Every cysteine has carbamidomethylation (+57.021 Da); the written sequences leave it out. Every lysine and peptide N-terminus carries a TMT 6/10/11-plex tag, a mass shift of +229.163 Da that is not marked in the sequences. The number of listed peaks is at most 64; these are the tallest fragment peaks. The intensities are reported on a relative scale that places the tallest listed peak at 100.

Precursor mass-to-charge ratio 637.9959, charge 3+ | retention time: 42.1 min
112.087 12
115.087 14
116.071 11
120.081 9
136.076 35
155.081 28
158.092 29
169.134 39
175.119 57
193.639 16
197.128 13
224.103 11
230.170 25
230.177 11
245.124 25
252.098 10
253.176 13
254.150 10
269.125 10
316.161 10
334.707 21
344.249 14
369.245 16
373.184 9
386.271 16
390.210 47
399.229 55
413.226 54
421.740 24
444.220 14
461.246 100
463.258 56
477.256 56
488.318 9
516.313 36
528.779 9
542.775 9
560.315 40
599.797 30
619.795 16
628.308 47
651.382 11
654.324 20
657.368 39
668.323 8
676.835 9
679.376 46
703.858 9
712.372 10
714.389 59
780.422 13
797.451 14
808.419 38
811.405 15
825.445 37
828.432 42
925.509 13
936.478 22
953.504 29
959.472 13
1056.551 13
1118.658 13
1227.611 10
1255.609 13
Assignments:
112.09 imm(R-17)
120.08 imm(F)
136.08 imm(Y)
155.08 int GP
158.09 y(1)-17
169.13 int PV-28
175.12 y(1)
193.64 b(1)^2
197.13 int PV
230.17 intact tag
245.12 y(2)-17
254.15 int GPV
269.13 int NGP
316.16 y(3)-17
373.18 y(4)-17
386.27 b(1)
390.21 y(4)
413.23 b(4)^2
444.22 y(5)-17
461.25 y(5)
477.26 b(5)^2
516.31 b(2)-17
542.78 b(6)^2
560.32 y(6)
599.80 b(7)^2
619.80 b(8)-17^2
628.31 b(8)^2
657.37 y(7)
668.32 b(9)-17^2
676.84 b(9)^2
679.38 b(3)-17
714.39 y(8)
797.45 a(4)
808.42 b(4)-17
811.41 y(9)-17
825.45 b(4)
828.43 y(9)
925.51 a(5)
936.48 b(5)-17
953.50 b(5)
959.47 y(10)
1227.61 a(8)
1255.61 b(8)
Top hit: RFYEQMNGPVAGASR, probability 0.99
Mods: only the fixed ones
Formula: C80[13C]4H131N24[15N]O24S
Theoretical neutral mass: 1910.9624 Da
Precursor mass error: +1.8 ppm
Explained intensity: 77%
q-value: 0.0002
Source protein: Elongation factor 1-delta (EEF1D, P29692)

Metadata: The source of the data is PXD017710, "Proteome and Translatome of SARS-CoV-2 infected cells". The sample was sourced from Homo sapiens. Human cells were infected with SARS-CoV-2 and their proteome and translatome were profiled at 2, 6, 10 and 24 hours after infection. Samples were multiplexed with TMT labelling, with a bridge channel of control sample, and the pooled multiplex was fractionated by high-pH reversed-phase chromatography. Sample details: run type: fraction series; material: cells; fraction: 5. Proteolytic enzyme: trypsin. How were the spectra acquired? On Q Exactive HF, using HCD.